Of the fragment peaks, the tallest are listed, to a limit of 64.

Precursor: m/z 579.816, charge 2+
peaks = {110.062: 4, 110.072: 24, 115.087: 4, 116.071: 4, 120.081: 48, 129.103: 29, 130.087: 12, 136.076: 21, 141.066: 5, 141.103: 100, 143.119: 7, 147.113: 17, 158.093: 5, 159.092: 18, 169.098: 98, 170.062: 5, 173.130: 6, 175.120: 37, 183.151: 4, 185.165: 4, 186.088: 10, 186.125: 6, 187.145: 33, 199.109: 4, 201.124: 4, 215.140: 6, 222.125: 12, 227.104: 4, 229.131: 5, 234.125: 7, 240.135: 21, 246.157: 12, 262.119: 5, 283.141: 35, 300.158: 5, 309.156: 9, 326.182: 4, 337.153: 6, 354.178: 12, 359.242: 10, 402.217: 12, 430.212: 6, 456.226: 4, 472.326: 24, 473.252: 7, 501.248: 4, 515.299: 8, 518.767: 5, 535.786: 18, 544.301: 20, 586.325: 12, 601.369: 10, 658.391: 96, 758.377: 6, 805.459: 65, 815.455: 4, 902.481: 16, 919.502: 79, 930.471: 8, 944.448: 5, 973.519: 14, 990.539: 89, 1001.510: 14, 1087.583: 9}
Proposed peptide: APANFGEIIAR
How sure: very strong, 99%
Chemical formula: C52H83N15O15; Monoisotopic mass: 1157.6193 Da; Intensity explained: 74%; Bonds covered: 10 of 10; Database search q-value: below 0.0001; Precursor neutral mass: 1157.617 Da; Order not shown by the fragments: none
Explained peaks:
141.103 → a2
169.098 → b2
658.391 → y6
990.539 → y9
919.502 → y8
805.459 → y7
120.081 → immonium F
175.120 → y1
283.141 → internal-PAN
472.326 → y4
240.135 → b3
544.301 → y10++
535.786 → y10-NH3++
902.481 → y8-NH3
973.519 → y9-NH3
354.178 → b4
222.125 → b3-H2O
246.157 → y2
359.242 → y3
601.369 → y5
186.088 → internal-AN
234.125 → internal-NF-CO
473.252 → a5
337.153 → b4-NH3
430.212 → internal-PANF
300.158 → internal-GEI
229.131 → y2-NH3
262.119 → internal-NF
158.093 → y1-NH3
326.182 → a4
501.248 → b5

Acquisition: Proteins were subjected to digestion with trypsin. Fragmentation type: HCD.